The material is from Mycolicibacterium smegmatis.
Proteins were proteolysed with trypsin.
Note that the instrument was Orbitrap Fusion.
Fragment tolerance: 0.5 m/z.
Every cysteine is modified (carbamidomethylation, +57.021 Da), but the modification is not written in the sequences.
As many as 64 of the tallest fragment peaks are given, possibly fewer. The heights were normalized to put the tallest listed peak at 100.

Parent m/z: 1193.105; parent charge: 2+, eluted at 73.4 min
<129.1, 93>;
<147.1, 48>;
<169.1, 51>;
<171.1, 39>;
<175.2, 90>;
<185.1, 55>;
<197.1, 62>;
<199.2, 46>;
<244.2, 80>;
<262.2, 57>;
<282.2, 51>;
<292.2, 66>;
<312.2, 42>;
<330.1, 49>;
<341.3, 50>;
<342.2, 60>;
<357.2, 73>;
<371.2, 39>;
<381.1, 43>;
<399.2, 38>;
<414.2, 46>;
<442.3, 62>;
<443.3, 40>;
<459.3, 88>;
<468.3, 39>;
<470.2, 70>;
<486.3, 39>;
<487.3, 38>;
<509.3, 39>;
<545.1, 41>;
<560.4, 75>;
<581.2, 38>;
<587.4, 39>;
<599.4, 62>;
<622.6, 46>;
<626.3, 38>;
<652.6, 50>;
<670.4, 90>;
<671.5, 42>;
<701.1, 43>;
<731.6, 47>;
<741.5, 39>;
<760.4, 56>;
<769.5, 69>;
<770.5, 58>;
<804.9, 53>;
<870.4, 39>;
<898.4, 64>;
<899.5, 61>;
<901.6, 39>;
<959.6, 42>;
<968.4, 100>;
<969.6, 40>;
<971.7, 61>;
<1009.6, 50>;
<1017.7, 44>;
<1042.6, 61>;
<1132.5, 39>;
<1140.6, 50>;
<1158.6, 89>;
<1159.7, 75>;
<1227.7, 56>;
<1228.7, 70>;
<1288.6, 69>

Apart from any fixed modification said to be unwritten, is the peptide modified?
The answer is no.

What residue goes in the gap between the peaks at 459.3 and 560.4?
The residue matching the gap of 101.1 is threonine (T), residue mass 101.0.

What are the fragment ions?
y1+ +K = 147.1 | y4+ +AQI = 459.3 | y5+ +T = 560.4 | y7+ +AE = 760.4 | y11+ = 1158.6 | b2+ +KD = 244.2 | b3+ +L = 357.2 | b4+ +I = 470.2 | b5+ +E = 599.4 | b6+ +A = 670.4 | b7+ +V = 769.5 | b8+ +E = 898.4 | b11+ +AEE = 1227.7 | y1-H2O+ = 129.1 | b6+ iso1 = 671.5 | y11+ iso1 = 1159.7

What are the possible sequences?
KDLIEAVEAEEPATEAETAQIK (prob. 0.99)

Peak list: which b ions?
b2, b3, b4, b5, b6, b7, b8 and b11.

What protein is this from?
Uncharacterized protein MSMEG_6518/MSMEI_6344 (MSMEG_6518, A0R6E3), residues 100 to 121.